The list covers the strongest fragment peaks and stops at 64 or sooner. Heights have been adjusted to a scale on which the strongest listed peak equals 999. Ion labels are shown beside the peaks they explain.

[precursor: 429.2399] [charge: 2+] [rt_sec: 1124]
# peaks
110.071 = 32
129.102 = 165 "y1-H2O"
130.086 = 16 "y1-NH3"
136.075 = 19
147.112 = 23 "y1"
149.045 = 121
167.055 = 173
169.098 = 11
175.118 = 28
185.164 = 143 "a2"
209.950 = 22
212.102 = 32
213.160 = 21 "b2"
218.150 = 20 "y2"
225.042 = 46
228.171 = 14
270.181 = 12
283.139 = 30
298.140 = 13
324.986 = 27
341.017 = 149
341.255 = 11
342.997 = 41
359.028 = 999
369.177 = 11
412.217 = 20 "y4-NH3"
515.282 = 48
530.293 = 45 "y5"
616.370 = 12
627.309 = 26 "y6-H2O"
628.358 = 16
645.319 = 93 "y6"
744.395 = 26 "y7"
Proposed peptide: IVDTPNAK (confidence 50%) or LVDTPNAK (confidence 50%)
Mass alone cannot separate the I and L versions.

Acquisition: The proteins underwent trypsin digestion. Instrument used: Q Exactive HF.